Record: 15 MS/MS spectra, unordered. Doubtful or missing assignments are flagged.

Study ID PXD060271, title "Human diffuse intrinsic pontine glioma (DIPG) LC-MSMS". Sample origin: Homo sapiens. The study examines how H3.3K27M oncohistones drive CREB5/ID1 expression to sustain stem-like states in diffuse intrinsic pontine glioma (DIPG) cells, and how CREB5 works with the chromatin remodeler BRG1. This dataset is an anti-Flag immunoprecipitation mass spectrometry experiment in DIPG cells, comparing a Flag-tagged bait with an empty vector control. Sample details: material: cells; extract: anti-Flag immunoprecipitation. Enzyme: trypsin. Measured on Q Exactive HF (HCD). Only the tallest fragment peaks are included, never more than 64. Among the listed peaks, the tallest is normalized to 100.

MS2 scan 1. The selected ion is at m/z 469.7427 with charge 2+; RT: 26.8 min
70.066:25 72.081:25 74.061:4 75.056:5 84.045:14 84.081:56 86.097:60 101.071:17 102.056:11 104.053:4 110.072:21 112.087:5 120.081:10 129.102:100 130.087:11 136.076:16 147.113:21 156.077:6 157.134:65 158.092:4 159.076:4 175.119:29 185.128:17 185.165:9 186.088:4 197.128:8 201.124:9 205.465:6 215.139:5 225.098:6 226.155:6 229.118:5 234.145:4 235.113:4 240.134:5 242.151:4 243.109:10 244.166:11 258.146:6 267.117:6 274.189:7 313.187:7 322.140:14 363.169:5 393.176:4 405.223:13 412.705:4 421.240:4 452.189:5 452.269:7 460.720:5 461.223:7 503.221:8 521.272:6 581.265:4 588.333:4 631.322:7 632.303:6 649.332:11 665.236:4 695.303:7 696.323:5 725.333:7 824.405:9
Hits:
#1 QNE(-18.01)INNPK | long shot
Peak assignments: 129.102 -> y1-H2O+ | 86.097 -> immonium L/I | 84.081 -> immonium K-NH3 | 70.066 -> immonium P | 147.113 -> y1+ | 101.071 -> a1+ | 84.045 -> immonium Q-NH3 | 130.087 -> y1-NH3+ | 244.166 -> y2+ | 243.109 -> b2+ | 461.223 -> parent-NH3++ | 225.098 -> b2-H2O+ | 226.155 -> y2-H2O+ | 581.265 -> b5+

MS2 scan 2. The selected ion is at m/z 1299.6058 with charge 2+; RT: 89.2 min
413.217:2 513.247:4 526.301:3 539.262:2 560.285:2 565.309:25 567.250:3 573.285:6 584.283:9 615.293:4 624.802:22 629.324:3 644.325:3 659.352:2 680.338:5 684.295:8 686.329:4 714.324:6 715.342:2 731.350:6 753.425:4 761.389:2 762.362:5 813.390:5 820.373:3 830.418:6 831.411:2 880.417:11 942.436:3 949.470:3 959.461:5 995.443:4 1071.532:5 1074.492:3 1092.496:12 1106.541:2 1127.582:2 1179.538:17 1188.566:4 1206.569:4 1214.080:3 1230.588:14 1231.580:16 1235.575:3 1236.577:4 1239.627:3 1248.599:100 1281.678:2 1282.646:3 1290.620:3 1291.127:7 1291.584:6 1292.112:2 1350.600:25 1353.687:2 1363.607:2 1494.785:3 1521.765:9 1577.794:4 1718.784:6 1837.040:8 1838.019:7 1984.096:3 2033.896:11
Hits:
#1 (+57.02)-GGPPFAFVEFEDPRDAEDAVYGR | toss-up
Peak assignments: 1248.599 -> y11+ | 1350.600 -> b12+ | 565.309 -> y5+ | 624.802 -> y11++ | 1231.580 -> y11-NH3+ | 1230.588 -> y11-H2O+ | 2033.896 -> b18+ | 880.417 -> y8+ | 584.283 -> b6+ | 684.295 -> internal-PRDAED | 731.350 -> b7+ | 830.418 -> b8+ | 1718.784 -> b15+ | 959.461 -> b9+ | 680.338 -> y6+ | 513.247 -> b5+ | 995.443 -> y9+ | 1236.577 -> b11+ isotope | 1235.575 -> b11+ | 820.373 -> y14++ | 413.217 -> internal-PPFA | 1106.541 -> b10+ | 560.285 -> internal-PPFAF | 659.352 -> internal-PPFAFV

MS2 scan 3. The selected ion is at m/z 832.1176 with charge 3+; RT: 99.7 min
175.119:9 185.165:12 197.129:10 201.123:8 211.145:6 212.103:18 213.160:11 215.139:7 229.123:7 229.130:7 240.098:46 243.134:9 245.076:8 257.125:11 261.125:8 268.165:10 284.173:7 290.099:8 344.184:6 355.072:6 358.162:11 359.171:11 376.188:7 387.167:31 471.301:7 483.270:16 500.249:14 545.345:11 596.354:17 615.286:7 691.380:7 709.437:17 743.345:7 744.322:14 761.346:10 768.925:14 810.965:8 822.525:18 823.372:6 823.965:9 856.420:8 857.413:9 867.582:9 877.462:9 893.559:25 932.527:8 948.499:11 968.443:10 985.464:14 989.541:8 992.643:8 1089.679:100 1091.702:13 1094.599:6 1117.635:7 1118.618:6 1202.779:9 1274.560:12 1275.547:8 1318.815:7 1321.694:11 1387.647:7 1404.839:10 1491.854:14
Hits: not identified

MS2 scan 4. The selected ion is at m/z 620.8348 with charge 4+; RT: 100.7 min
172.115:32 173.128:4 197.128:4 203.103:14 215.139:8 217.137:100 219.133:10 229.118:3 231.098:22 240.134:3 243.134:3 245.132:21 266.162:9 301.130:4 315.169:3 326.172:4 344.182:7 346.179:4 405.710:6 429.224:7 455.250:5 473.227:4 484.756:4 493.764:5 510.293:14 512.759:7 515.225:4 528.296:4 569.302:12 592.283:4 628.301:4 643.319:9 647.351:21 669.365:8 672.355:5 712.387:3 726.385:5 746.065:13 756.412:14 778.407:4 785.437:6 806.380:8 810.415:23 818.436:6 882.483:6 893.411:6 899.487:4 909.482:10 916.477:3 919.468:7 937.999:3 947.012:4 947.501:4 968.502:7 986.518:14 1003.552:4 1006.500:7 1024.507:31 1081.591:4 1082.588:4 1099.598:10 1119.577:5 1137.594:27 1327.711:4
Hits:
#1 EITEVAK(+57.02)GTLKDFTAQSTQVEK | long shot
#2 EITE(+57.02)VAKGTLKDFTAQSTQVEK | long shot
Peak assignments (best match): 986.518 -> b9+ | 1099.598 -> b10+ | 643.319 -> b6+ | 215.139 -> a2+ | 968.502 -> b9-H2O+ | 344.182 -> b3+ | 1119.577 -> y20++ | 493.764 -> b9++ | 1082.588 -> b10-NH3+ | 473.227 -> b4+ | 1081.591 -> b10-H2O+ | 326.172 -> b3-H2O+ | 484.756 -> b9-H2O++ | 346.179 -> y6++ | 243.134 -> b2+

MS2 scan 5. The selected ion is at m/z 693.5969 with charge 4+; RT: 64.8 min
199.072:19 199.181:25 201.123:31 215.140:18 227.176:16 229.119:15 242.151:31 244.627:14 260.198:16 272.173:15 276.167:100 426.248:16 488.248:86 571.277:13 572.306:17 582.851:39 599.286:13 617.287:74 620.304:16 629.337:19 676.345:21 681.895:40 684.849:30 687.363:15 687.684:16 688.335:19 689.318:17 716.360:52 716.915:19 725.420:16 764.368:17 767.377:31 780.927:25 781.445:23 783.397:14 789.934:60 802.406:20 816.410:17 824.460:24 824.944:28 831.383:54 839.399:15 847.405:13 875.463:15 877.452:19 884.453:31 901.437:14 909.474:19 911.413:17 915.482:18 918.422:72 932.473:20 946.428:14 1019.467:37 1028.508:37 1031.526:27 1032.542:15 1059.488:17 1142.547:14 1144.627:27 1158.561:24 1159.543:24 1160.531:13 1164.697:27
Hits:
#1 KLGPGRPLPTFPTSEC(+71.04)TSDVEPDTR | toss-up
Peak assignments: 276.167 -> y2+ | 488.248 -> y4+ | 617.287 -> y5+ | 918.422 -> y8+ | 789.934 -> b15++ | 831.383 -> y7+ | 716.360 -> y6+ | 681.895 -> b13++ | 582.851 -> b11++ | 1028.508 -> b19++ | 1019.467 -> y9+ | 201.123 -> internal-VE-CO | 1164.697 -> b11+ | 780.927 -> b15-H2O++ | 725.420 -> b14++ | 229.119 -> internal-VE | 244.627 -> y4++ | 1142.547 -> b21++ | 599.286 -> y5-H2O+

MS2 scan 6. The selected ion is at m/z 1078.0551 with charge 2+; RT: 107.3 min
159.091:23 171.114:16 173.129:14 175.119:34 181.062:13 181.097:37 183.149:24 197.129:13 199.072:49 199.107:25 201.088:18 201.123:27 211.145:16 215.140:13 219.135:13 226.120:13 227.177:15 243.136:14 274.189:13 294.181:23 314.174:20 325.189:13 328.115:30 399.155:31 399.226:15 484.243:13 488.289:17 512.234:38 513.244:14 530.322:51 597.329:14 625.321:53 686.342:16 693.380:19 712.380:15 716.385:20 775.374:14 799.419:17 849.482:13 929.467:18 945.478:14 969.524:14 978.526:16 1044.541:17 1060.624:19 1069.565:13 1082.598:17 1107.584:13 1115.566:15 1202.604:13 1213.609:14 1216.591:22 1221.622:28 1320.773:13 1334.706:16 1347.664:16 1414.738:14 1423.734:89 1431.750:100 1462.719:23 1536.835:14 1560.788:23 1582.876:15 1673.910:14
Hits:
#1 LSWLDGSGLGFSLEYPTISL | likely
Peak assignments: 530.322 -> y5+ | 201.123 -> b2+ | 1462.719 -> b14+ | 159.091 -> immonium W | 693.380 -> y6+ | 929.467 -> b9+ | 1115.566 -> b11-H2O+ | 173.129 -> a2+ | 219.135 -> y2+

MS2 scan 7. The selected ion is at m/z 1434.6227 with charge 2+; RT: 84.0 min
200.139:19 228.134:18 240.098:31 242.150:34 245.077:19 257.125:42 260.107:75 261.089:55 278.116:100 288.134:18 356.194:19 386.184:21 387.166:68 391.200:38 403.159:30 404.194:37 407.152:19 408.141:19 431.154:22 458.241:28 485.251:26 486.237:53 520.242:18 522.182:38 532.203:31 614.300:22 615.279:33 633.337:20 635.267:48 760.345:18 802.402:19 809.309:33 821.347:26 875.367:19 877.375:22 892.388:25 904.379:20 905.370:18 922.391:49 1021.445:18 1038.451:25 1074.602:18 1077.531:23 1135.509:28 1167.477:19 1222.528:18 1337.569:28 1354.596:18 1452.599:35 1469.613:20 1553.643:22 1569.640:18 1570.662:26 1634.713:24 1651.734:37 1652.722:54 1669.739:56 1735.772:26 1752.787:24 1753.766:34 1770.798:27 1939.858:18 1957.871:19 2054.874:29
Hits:
#1 QQFVEYDKNSDDTVTWDEYNIQM | very likely
Peak assignments: 278.116 -> y2+ | 260.107 -> y2-H2O+ | 387.166 -> b3-NH3+ | 1669.739 -> b14+ | 261.089 -> y2-NH3+ | 1652.722 -> b14-NH3+ | 486.237 -> b4-NH3+ | 257.125 -> b2+ | 522.182 -> internal-DEYN | 391.200 -> y3+ | 404.194 -> b3+ | 1651.734 -> b14-H2O+ | 1452.599 -> b12-NH3+ | 1753.766 -> b15-NH3+ | 242.150 -> internal-IQ | 615.279 -> b5-NH3+ | 240.098 -> b2-NH3+ | 532.203 -> internal-TWDE | 403.159 -> internal-TWD | 2054.874 -> b17-NH3+ | 1135.509 -> b9-NH3+ | 1337.569 -> b11-NH3+ | 1770.798 -> b15+ | 485.251 -> b4-H2O+ | 1570.662 -> b13+ | 892.388 -> b7-H2O+ | 1752.787 -> b15-H2O+ | 614.300 -> b5-H2O+ | 1553.643 -> b13-NH3+ | 431.154 -> internal-WDE | 877.375 -> b15-NH3++ | 386.184 -> b3-H2O+ | 1469.613 -> b12+ | 408.141 -> internal-EYD | 245.077 -> internal-DE | 356.194 -> internal-NIQ | 200.139 -> internal-NI-CO | 228.134 -> internal-NI | 1354.596 -> b11+ | 520.242 -> internal-EYNI | 288.134 -> internal-TW | 1222.528 -> b10-NH3+ | 1939.858 -> b16-NH3+ | 1021.445 -> b8-NH3+

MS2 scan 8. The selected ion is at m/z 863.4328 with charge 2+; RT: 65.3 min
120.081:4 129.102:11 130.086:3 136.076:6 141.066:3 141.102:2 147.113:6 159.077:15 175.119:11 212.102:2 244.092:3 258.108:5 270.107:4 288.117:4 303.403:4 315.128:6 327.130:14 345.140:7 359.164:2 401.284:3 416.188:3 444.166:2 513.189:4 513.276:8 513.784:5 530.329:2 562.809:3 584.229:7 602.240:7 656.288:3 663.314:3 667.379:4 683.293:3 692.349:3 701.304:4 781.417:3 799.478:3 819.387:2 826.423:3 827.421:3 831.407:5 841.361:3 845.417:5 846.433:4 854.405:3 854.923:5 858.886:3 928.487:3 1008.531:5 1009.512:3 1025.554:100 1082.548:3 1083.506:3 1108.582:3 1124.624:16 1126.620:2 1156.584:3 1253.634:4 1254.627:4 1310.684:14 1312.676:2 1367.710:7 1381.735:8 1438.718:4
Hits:
#1 ASEAGE(+57.02)VPFNHEILR | toss-up
#2 ASE(+57.02)AGEVPFNHEILR | long shot
Peak assignments (best match): 1025.554 -> y8+ | 1124.624 -> y9+ | 159.077 -> b2+ | 1310.684 -> y10+ | 175.119 -> y1+ | 513.276 -> y8++ | 584.229 -> b6-H2O+ | 345.140 -> internal-SEAG | 1367.710 -> y11+ | 602.240 -> b6+ | 315.128 -> internal-AGE(+57.02) | 854.923 -> parent-NH3++ | 1008.531 -> y8-NH3+ | 258.108 -> internal-EAG | 270.107 -> b3-H2O+ | 120.081 -> immonium F | 288.117 -> b3+ | 667.379 -> y5+ | 701.304 -> b7+ | 1438.718 -> y12+ | 562.809 -> y9++ | 244.092 -> internal-GE(+57.02) | 854.405 -> parent-H2O++ | 401.284 -> y3+ | 683.293 -> b7-H2O+ | 928.487 -> y7+ | 781.417 -> y6+ | 141.066 -> b2-H2O+ | 444.166 -> internal-EAGE(+57.02) | 530.329 -> y4+ | 819.387 -> y14-NH3++

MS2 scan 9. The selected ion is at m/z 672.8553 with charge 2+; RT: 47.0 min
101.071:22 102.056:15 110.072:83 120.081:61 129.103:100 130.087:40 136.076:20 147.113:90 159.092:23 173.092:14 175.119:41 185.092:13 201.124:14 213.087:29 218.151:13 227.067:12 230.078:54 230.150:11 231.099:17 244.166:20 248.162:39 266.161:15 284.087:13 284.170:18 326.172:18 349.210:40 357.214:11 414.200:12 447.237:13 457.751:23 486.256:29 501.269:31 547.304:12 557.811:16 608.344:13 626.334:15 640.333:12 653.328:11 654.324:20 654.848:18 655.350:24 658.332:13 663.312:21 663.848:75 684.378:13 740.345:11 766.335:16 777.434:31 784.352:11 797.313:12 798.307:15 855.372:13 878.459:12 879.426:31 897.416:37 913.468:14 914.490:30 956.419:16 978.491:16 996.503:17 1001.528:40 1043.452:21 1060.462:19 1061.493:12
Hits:
#1 ETLSHDTLVTTK | near certain
Peak assignments: 129.103 -> y1-H2O+ | 147.113 -> y1+ | 110.072 -> immonium H | 663.848 -> parent-H2O++ | 1001.528 -> y9+ | 130.087 -> y1-NH3+ | 349.210 -> y3+ | 248.162 -> y2+ | 879.426 -> b8-H2O+ | 777.434 -> y7+ | 501.269 -> y9++ | 914.490 -> y8+ | 213.087 -> b2-H2O+ | 457.751 -> y8++ | 326.172 -> b3-H2O+ | 231.099 -> b2+ | 996.503 -> b9+ | 978.491 -> b9-H2O+ | 557.811 -> y10++ | 766.335 -> b7-H2O+ | 102.056 -> a1+ | 201.124 -> internal-LS | 608.344 -> y11++ | 230.150 -> y2-H2O+ | 784.352 -> b7+

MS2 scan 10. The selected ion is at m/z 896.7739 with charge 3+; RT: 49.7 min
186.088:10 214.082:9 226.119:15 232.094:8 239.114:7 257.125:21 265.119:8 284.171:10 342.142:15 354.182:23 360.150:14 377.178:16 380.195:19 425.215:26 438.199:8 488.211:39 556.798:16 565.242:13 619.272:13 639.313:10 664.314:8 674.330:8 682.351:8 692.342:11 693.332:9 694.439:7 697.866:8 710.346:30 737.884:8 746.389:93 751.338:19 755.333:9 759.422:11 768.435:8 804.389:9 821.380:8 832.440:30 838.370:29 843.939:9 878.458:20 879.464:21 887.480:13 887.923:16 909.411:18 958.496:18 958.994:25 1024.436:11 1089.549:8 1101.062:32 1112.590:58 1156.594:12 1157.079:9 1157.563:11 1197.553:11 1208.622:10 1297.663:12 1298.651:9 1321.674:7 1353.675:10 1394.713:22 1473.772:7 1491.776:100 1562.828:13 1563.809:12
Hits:
#1 (+57.02)-SSQQPSTPQQAPPGQPQQGTFVAHK | likely
Peak assignments: 1491.776 -> y14+ | 746.389 -> y14++ | 1112.590 -> y10+ | 488.211 -> b4+ | 1101.062 -> y21++ | 425.215 -> internal-PQQA | 958.994 -> y18++ isotope | 1394.713 -> y13+ | 257.125 -> internal-QQ | 380.195 -> internal-PPGQ | 958.496 -> y18++ | 556.798 -> y10++ | 226.119 -> internal-QP | 342.142 -> b3-H2O+ | 360.150 -> b3+ | 1562.828 -> y15+ | 887.480 -> y8+ | 1297.663 -> y12+ | 759.422 -> y7+ | 1197.553 -> b11+ | 284.171 -> y2+ | 639.313 -> internal-PSTPQQ | 186.088 -> internal-GQ | 214.082 -> b2-H2O+ | 755.333 -> b7-H2O+ | 697.866 -> y13++ | 232.094 -> b2+ | 737.884 -> y14-NH3++ | 1473.772 -> y14-H2O+

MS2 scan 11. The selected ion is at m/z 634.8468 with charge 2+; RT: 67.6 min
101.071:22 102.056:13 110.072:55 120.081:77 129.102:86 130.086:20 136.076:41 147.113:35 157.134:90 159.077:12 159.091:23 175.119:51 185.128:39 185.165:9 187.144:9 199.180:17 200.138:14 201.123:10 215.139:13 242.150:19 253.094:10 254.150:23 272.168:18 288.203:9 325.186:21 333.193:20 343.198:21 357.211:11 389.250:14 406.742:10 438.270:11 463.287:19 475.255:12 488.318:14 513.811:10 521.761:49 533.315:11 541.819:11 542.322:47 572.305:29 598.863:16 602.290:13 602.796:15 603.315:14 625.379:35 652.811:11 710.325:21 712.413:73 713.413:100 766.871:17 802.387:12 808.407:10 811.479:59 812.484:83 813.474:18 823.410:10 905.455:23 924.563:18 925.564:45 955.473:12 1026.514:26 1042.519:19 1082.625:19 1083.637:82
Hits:
#1 LIHDGC(+71.04)LLWK | likely
Peak assignments: 129.102 -> y1-H2O+ | 110.072 -> immonium H | 521.761 -> y8++ | 147.113 -> y1+ | 159.091 -> immonium W | 905.455 -> y7+ | 710.325 -> b6+ | 333.193 -> y2+ | 130.086 -> y1-NH3+ | 1042.519 -> y8+ | 199.180 -> a2+ | 823.410 -> b7+

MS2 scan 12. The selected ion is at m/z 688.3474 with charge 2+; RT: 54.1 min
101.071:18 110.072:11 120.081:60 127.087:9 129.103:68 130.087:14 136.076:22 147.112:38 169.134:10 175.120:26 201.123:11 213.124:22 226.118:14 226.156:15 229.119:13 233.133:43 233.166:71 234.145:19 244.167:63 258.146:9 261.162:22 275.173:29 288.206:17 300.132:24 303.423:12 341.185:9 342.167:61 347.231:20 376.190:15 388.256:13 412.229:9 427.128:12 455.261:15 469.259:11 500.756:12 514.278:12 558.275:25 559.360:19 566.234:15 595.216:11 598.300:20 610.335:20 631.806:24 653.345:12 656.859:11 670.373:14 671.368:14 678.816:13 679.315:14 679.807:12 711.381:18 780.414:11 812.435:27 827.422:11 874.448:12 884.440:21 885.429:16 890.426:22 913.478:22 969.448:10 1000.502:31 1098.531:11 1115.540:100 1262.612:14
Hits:
#1 LFDSTTLEH(+57.02)QK | toss-up
#2 LFDSTTLE(+57.02)HQK | long shot
Peak assignments (best match): 1115.540 -> y9+ | 233.166 -> a2+ | 129.103 -> y1-H2O+ | 120.081 -> immonium F | 147.112 -> y1+ | 1000.502 -> y8+ | 275.173 -> y2+ | 812.435 -> y6+ | 558.275 -> y9++ | 631.806 -> y10++ | 913.478 -> y7+ | 261.162 -> b2+ | 598.300 -> y4+ | 101.071 -> immonium Q | 711.381 -> y5+ | 376.190 -> b3+ | 130.087 -> y1-NH3+ | 1262.612 -> y10+ | 500.756 -> y8++ | 469.259 -> y3+ | 1098.531 -> y9-NH3+ | 110.072 -> immonium H | 258.146 -> y2-NH3+

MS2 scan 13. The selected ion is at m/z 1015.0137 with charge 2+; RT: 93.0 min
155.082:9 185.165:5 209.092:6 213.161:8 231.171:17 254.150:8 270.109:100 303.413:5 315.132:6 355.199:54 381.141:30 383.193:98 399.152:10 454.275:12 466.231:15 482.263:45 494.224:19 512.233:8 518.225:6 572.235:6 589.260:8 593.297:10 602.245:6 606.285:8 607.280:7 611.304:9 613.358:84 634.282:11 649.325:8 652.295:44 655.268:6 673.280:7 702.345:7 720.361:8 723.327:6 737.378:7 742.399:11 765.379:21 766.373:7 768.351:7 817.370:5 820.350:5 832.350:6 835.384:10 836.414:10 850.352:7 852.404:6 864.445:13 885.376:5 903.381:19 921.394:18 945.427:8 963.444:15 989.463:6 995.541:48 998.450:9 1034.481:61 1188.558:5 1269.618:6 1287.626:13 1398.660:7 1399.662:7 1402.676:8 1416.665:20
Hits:
#1 ITFTGEADQAPGVEPGDIVL | very likely
Peak assignments: 270.109 -> internal-PGD | 383.193 -> internal-PGVE | 613.358 -> y6+ | 1034.481 -> b10+ | 995.541 -> y10+ | 482.263 -> internal-PGDIV | 1416.665 -> b14+ | 231.171 -> y2+ | 963.444 -> b9+ | 1287.626 -> b13+ | 742.399 -> y7+ | 835.384 -> b8+ | 399.152 -> internal-EPGD | 720.361 -> b7+ | 945.427 -> b9-H2O+ | 213.161 -> y2-H2O+ | 254.150 -> internal-PGV | 649.325 -> b6+ | 1399.662 -> b14-H2O+ isotope | 1398.660 -> b14-H2O+ | 702.345 -> b7-H2O+ | 1269.618 -> b13-H2O+ | 315.132 -> internal-ADQ | 817.370 -> b8-H2O+ | 1188.558 -> b12+

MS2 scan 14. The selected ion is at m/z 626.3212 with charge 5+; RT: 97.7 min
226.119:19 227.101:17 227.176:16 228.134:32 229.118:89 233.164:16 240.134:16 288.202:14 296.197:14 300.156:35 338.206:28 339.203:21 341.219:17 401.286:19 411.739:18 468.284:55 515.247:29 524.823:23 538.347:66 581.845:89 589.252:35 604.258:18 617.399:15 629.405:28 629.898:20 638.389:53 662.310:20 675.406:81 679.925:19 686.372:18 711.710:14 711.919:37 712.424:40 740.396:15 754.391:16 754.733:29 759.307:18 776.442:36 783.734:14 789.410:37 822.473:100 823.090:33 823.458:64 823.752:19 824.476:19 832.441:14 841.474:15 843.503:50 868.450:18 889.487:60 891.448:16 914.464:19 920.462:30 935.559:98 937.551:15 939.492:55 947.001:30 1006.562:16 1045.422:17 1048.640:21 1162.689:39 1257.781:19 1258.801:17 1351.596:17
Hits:
#1 VTLYKDSDMEDFGFSVADGLLEKGVYVK as its M+2 isotope | toss-up
Peak assignments: 822.473 -> y7+ | 935.559 -> y8+ | 468.284 -> y8++ | 789.410 -> b7-H2O+ | 524.823 -> y9++ | 1048.640 -> y9+ | 411.739 -> y7++ | 841.474 -> y16++ | 296.197 -> b3-H2O+

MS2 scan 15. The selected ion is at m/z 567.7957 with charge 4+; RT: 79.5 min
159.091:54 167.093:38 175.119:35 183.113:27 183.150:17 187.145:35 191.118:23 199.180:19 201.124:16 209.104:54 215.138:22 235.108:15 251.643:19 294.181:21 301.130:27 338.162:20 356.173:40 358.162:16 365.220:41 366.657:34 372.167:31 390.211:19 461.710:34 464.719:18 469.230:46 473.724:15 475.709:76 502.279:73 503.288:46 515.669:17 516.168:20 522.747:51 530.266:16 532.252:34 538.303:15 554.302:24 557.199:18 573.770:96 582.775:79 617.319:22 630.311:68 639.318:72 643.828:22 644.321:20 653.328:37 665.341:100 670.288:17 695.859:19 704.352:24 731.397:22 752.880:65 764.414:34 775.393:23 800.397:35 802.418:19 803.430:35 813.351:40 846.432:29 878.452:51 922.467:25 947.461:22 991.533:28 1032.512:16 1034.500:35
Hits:
#1 FAHIDGD(+57.02)HLTLLNVYHAFK | long shot
#2 FAHID(+57.02)GDHLTLLNVYHAFK | long shot
#3 FAHIDGDH(+57.02)LTLLNVYHAFK | long shot
Peak assignments (best match): 665.341 -> y5+ | 573.770 -> b10-H2O++ | 582.775 -> b10++ | 475.709 -> b8++ | 502.279 -> y4+ | 639.318 -> b11++ | 630.311 -> b11-H2O++ | 752.880 -> b13++ | 209.104 -> internal-AH | 878.452 -> y7+ | 365.220 -> y3+ | 813.351 -> b7+ | 356.173 -> b3+ | 187.145 -> internal-LT-CO | 764.414 -> y6+ | 532.252 -> b9++ | 372.167 -> internal-YHA | 991.533 -> y8+ | 301.130 -> internal-YH | 183.113 -> y3++ | 191.118 -> a2+ | 215.138 -> internal-LT | 294.181 -> y2+ | 338.162 -> b3-H2O+ | 251.643 -> y4++ | 802.418 -> b14++ | 695.859 -> b12++